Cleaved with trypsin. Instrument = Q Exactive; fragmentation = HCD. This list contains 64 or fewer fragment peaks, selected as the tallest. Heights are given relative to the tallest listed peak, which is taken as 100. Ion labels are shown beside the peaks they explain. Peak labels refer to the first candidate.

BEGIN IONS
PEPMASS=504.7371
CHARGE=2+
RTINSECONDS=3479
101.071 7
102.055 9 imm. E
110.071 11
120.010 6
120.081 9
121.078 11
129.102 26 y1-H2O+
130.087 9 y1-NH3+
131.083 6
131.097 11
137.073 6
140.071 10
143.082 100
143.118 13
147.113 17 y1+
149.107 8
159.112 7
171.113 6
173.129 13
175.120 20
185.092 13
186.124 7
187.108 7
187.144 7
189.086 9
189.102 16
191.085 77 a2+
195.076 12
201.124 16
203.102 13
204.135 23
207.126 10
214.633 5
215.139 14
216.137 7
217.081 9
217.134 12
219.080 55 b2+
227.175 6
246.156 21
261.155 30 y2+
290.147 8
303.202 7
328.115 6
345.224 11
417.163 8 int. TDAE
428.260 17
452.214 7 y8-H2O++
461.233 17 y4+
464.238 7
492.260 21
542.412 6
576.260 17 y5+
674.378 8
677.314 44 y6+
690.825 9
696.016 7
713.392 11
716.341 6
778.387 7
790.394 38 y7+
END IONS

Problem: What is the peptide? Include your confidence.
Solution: SMITDAENK - confident

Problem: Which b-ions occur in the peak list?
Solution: b2.